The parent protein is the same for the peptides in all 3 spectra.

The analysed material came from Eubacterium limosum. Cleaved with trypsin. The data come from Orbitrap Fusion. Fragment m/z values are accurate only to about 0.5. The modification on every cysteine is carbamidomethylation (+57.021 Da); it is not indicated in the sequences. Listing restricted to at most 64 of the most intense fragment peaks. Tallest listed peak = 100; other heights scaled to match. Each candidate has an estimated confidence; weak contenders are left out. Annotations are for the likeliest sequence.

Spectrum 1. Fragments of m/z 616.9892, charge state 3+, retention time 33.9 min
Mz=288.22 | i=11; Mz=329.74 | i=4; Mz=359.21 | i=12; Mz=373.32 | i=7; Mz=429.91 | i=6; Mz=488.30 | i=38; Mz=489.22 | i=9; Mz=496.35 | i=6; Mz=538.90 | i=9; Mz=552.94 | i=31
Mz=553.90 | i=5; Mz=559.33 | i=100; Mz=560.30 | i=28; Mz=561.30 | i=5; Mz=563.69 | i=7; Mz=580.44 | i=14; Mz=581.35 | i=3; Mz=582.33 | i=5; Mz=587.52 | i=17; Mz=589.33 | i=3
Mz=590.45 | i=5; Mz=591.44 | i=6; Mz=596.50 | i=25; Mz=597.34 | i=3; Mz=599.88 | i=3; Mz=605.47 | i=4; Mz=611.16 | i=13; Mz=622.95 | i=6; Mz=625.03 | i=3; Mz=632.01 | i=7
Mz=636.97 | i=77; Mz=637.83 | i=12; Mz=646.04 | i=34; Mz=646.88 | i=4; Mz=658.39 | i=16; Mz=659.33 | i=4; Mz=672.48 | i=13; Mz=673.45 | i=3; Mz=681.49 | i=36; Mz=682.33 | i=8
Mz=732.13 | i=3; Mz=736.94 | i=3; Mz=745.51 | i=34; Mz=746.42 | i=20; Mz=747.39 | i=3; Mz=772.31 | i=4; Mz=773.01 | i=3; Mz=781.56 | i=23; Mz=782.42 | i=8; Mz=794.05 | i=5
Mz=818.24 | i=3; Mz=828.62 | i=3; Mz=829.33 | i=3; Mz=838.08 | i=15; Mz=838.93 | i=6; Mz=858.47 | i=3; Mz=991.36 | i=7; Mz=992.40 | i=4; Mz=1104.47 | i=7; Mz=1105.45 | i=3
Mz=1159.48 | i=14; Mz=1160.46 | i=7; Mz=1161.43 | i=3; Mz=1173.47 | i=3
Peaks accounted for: 288.22: y2; 329.74: y6^2; 359.21: y3; 373.32: y7^2; 429.91: y8^2; 488.30: y4; 489.22: y4 13C; 496.35: b8^2; 552.94: b9^2; 559.33: y5; 560.30: y5 13C; 587.52: b10-H2O^2; 596.50: b10^2; 611.16: precursor-H2O^3; 636.97: b11-H2O^2; 646.04: b11^2; 658.39: y6; 659.33: y6 13C; 672.48: b12-H2O^2; 681.49: b12^2; 745.51: y7; 746.42: y7 13C; 781.56: b14^2; 794.05: y14^2; 838.08: b15^2; 858.47: y8; 1104.47: b9; 1105.45: b9 13C
Leading candidate: YVELHDAYLSVAEALR - 99%

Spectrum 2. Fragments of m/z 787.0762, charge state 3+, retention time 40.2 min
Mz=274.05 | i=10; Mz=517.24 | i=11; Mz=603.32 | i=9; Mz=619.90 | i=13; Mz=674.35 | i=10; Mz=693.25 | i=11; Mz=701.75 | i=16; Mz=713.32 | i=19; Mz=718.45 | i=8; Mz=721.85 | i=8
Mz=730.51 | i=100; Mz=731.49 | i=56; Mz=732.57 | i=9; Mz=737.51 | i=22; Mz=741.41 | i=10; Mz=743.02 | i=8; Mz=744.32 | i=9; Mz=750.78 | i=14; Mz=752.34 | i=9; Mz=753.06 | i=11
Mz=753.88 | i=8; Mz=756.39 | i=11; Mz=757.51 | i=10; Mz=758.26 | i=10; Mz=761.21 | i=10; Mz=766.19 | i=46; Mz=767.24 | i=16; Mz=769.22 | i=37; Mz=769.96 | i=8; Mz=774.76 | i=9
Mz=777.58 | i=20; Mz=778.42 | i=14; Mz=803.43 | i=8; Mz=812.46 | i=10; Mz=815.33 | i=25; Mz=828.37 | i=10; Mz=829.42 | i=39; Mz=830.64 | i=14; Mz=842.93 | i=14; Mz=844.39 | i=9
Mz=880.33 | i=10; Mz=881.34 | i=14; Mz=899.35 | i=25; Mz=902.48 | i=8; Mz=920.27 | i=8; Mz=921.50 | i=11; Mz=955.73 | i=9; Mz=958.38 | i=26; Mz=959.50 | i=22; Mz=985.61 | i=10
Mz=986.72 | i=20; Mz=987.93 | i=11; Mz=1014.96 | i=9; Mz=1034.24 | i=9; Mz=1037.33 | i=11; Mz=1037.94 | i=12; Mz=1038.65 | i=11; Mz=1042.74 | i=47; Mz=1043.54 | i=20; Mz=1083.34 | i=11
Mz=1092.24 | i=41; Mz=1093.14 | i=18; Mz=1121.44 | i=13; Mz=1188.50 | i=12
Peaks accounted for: 619.90: b12^2; 701.75: b13^2; 713.32: b7; 730.51: y6; 731.49: y6 13C; 766.19: b14^2 or y13^2; 828.37: b8; 829.42: y7; 880.33: y15^2; 881.34: b9-H2O; 899.35: b9; 958.38: y8; 1037.94: y18^2; 1042.74: b19^2; 1121.44: y9
Leading candidate: DAVVTNLDAPELYEVPLMLEK - 99%

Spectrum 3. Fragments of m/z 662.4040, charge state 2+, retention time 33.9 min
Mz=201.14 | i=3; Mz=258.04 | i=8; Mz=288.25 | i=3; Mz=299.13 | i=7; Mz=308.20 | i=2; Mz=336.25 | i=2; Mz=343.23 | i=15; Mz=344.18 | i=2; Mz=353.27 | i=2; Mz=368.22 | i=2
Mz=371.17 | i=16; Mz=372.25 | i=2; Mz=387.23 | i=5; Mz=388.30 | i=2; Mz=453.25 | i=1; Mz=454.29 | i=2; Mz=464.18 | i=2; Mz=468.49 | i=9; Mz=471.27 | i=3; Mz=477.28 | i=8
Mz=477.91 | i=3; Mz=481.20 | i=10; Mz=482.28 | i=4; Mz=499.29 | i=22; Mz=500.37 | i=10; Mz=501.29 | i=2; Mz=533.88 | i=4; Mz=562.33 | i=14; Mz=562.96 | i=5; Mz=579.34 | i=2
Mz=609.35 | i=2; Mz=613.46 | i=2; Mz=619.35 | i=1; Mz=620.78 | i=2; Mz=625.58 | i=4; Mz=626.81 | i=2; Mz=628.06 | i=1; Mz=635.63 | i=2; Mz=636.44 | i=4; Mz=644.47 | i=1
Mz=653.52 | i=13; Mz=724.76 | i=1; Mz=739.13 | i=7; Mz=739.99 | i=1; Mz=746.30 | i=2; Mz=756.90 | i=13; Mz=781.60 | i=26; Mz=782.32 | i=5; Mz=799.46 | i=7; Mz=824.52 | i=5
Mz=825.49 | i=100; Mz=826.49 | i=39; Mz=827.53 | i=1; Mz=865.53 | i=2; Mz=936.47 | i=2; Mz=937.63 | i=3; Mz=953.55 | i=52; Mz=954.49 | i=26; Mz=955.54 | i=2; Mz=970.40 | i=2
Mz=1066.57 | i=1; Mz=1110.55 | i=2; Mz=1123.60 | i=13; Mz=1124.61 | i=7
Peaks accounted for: 201.14: b2; 258.04: b3; 288.25: y2; 343.23: a4; 353.27: b4-H2O; 371.17: b4; 372.25: b4 13C; 387.23: y3; 388.30: y3 13C; 468.49: y8-H2O^2; 471.27: a5; 477.28: y8^2; 481.20: b5-H2O; 499.29: b5; 500.37: y4; 501.29: y4 13C; 533.88: y9^2; 562.33: y10^2; 613.46: y5; 653.52: precursor-H2O^2; 824.52: b8; 825.49: y7; 826.49: y7 13C; 936.47: y8-NH3; 937.63: b9; 953.55: y8; 954.49: y8 13C; 1123.60: y10; 1124.61: y10 13C
Leading candidate: SIGIQPDIIVLR - 99%

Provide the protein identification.
CTP synthase (pyrG, A0AAC9QYV7).

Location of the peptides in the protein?
SIGIQPDIIVLR (203-214), DAVVTNLDAPELYEVPLMLEK (236-256), YVELHDAYLSVAEALR (301-316).

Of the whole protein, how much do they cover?
Of the 540 residues in the protein, the peptides cover 49, or 9%.